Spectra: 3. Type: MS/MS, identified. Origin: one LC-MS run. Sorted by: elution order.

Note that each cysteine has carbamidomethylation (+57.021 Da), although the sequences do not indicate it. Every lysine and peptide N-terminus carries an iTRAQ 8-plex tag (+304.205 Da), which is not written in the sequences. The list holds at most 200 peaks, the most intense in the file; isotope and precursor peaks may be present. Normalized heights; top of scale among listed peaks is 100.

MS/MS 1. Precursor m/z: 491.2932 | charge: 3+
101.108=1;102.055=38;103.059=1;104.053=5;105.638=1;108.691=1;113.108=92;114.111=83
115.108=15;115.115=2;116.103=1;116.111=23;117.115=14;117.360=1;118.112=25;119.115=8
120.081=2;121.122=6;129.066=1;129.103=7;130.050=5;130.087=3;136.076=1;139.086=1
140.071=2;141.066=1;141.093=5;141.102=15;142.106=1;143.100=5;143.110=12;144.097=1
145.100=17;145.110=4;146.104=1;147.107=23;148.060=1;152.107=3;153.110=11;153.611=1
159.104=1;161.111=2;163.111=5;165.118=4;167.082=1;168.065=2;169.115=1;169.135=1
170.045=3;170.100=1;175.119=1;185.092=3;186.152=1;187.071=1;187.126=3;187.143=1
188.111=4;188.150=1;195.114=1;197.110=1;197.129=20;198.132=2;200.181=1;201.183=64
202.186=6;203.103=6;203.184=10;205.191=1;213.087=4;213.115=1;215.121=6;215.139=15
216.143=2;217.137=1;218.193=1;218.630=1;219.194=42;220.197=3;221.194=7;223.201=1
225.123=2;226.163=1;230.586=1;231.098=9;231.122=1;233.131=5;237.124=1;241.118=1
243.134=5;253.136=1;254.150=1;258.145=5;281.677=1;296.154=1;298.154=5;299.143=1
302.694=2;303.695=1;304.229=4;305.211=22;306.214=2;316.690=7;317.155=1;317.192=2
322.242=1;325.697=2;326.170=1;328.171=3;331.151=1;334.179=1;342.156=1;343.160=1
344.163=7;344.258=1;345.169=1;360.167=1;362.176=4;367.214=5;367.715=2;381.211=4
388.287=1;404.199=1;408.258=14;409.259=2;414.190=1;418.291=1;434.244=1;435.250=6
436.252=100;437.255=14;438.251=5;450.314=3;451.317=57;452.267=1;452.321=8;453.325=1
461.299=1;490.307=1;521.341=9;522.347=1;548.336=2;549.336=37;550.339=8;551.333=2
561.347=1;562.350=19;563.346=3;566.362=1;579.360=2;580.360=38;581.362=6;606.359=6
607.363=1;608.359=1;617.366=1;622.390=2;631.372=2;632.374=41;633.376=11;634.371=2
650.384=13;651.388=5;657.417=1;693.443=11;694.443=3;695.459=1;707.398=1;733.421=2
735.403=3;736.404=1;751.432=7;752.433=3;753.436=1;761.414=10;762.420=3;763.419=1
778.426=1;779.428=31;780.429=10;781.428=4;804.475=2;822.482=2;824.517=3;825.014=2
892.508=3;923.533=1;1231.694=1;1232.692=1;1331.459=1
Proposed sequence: MLTELEK (99%)
Monoisotopic mass: 1470.8577 Da; Precursor error: +0.0 ppm; From protein: Protein S100-A8 (S100A8, P05109); Residues: 1-7; Observed mass: 1470.858 Da; Order not shown by the fragments: none
Annotation:
ion	m/z
b1+	436.252
reporter	113.108
reporter	114.111
y1+	451.317
b3-H2O+	632.374
y2+	580.360
E immonium	102.055
b2+	549.336
b4+	779.428
reporter	118.112
reporter	116.111
tag ion	305.211
int(LT-H2O)	197.129
y2-H2O+	562.350
int(LT)	215.139
reporter	115.108
a1+	408.258
b1+ isotope	437.255
reporter	117.115
b3+	650.384
y3+	693.443
b3-H2O+ isotope	633.376
b4+ isotope	780.429
b4-H2O+	761.414
int(TE)	231.098
a2+	521.341
b2+ isotope	550.339
reporter	119.115
y1+ isotope	452.321
a4+	751.432
int(TE-CO)	203.103
reporter	121.122
y2+ isotope	581.362
b3+ isotope	651.388
M immonium	104.053
int(EL)	243.134
int(TE-H2O)	213.087
b4+ 2nd isotope	781.428
y3+ isotope	694.443
b4-H2O+ isotope	762.420
b5+	892.508
a4+ isotope	752.433
int(EL-H2O)	225.123
y4+	822.482
reporter	115.115
int(LT-H2O) isotope	198.132
tag ion isotope	306.214
a3+	622.390
y4-H2O+	804.475
a1+ isotope	409.259
int(LT) isotope	216.143
int(LT-CO)	187.143
a2+ isotope	522.347
reporter	116.103
b4-H2O+ 2nd isotope	763.419
y2-H2O++	281.677
y1+ 2nd isotope	453.325
y1++	226.163
E immonium isotope	103.059
a4+ 2nd isotope	753.436
y5+	923.533

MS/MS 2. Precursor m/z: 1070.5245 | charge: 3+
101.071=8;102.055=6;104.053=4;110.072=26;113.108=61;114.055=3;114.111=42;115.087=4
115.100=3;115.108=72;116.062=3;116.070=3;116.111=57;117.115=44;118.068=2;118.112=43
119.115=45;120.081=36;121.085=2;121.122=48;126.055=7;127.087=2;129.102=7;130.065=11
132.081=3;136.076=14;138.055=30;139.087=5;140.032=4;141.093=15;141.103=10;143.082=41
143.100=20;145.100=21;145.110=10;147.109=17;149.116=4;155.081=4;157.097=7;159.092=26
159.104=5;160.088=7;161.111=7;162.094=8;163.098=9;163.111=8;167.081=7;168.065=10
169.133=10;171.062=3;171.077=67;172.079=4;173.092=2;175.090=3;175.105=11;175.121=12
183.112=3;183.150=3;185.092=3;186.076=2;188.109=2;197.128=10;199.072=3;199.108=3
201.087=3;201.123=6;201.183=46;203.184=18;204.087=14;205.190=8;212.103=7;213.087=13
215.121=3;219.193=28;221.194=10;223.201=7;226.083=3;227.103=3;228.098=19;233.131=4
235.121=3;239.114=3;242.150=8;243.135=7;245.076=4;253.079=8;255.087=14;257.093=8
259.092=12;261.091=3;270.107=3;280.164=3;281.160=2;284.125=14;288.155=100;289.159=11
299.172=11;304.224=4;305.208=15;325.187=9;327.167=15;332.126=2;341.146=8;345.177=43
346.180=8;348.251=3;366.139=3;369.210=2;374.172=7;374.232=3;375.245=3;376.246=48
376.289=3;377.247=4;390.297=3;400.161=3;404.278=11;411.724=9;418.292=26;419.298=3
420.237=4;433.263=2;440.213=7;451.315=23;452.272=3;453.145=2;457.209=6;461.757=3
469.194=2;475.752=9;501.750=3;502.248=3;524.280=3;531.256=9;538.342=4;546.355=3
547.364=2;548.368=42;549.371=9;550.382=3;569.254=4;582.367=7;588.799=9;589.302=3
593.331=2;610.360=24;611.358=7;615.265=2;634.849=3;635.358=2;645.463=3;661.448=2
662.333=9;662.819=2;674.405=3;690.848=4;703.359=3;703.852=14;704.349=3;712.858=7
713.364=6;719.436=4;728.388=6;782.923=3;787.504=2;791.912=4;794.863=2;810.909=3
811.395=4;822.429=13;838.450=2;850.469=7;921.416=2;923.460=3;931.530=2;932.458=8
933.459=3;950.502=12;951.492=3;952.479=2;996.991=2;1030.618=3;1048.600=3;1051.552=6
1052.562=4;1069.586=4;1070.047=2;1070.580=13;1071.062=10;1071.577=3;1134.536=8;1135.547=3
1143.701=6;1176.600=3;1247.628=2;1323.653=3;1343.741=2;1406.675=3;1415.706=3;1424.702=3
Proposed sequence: APHPDQPEFTPVQDELEAMELWGP(ox)GV (90%)
Monoisotopic mass: 3208.5330 Da; Precursor error: +5.8 ppm; From protein: Collagen alpha-1(XIV) chain (COL14A1, Q05707); Residues: 1771-1796; Observed mass: 3208.552 Da; Order not shown by the fragments: P2-H3, P4-D5, P11-V12, Q13-D14, L16-L21, G25-V26
Annotation:
ion	m/z
y3+	288.155
reporter	115.108
reporter	113.108
reporter	116.111
reporter	121.122
b1+	376.246
reporter	119.115
reporter	117.115
y4+	345.177
reporter	118.112
reporter	114.111
W immonium	159.092
H immonium	110.072
b3+	610.360
int(GP(ox)G)	228.098
y4-H2O+	327.167
b10-H2O++	703.852
b5+	822.429
b6+	950.502
y2+	175.105
y3+ isotope	289.159
b6++	475.752
y5+	531.256
int(PVQ)	325.187
b9++	662.333
b8++	588.799
b5++	411.724
int(PDQ)	341.146
b14++	932.458
Q immonium	101.071
y4+ isotope	346.180
b10++	712.858
a3+	582.367
int(PEF)	374.172
y2-H2O+	157.097
b3+ isotope	611.358
int(PVQD)	440.213
b10++ isotope	713.364
E immonium	102.055
M immonium	104.053
b1+ isotope	377.247
int(PVQDE)	569.254
b7++	524.280
b8++ isotope	589.302
b10-H2O++ isotope	704.349
b9+	1323.653
b12++	810.909
a1+	348.251
b10+	1424.702
b8+	1176.600
b14-H2O++	923.460
b15++	996.991
int(EAM)	332.126

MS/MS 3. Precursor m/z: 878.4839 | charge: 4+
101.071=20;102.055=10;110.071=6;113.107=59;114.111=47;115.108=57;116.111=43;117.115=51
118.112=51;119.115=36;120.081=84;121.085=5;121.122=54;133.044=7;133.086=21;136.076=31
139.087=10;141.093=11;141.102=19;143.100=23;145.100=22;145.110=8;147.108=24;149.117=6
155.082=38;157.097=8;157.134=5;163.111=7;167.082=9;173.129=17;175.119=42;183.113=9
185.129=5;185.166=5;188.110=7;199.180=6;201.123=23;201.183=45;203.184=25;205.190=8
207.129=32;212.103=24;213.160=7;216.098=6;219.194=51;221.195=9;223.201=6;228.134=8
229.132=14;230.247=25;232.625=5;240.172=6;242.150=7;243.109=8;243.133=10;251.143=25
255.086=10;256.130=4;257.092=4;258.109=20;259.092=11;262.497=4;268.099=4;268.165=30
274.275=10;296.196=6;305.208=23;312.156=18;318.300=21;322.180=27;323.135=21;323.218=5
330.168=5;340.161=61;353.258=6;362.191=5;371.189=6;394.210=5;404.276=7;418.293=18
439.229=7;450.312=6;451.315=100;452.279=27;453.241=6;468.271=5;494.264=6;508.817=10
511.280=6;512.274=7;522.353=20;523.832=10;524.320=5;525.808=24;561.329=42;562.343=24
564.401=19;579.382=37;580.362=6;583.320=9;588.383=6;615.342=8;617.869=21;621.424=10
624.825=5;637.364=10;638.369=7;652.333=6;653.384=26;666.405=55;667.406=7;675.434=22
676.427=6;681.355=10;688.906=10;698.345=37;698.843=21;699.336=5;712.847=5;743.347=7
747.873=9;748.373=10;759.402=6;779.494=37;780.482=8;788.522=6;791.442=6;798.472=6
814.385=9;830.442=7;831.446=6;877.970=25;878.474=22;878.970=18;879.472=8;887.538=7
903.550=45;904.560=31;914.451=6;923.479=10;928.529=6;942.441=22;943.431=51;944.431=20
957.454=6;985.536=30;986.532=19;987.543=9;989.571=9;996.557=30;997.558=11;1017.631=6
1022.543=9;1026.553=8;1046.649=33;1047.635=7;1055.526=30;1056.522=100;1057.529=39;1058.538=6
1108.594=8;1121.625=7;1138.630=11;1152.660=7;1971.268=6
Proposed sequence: FMCAQLPNQVLESISIIDTPGILSGAK (90%)
Monoisotopic mass: 3509.9087 Da; Precursor error: -0.6 ppm; From protein: EH domain-containing protein 2 (EHD2, Q9NZN4); Residues: 136-162; Observed mass: 3509.906 Da; Order not shown by the fragments: P7-T19, P20-I22, S24-G25
Annotation:
ion	m/z
y1+	451.315
int(PNQ)	340.161
reporter	113.107
reporter	115.108
y4+	666.405
reporter	121.122
reporter	118.112
reporter	117.115
reporter	114.111
reporter	116.111
y5+	779.494
reporter	119.115
y8+	1046.649
int(PGI)	268.165
b6+	1055.526
b1+	452.279
y3-NH3+	562.343
tag ion	305.208
p++++	878.474
b5+	942.441
Q immonium	101.071
y2+	522.353
int(PNQVLE)	681.355
y8++	523.832
E immonium	102.055
b4+	814.385
b2+	583.320
C(cam) immonium	133.044
int(PNQV)	439.229
y4+ isotope	667.406
b3+	743.347
a5+	914.451
int(QLPN)	453.241
int(SGA)	216.098
int(TPG)	256.130

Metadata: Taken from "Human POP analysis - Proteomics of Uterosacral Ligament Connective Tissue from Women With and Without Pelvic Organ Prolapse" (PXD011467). Sample: Homo sapiens. Tissue ground in liquid nitrogen, extracted in SDS/DTT/Tris buffer at 95 °C with sonication, tryptic digestion, iTRAQ labelling, LC-MS/MS on a Q Exactive. Conditions of this sample: material: uterosacral ligament connective tissue. Digestion protease: trypsin. The experiment used Q Exactive as its mass spectrometer.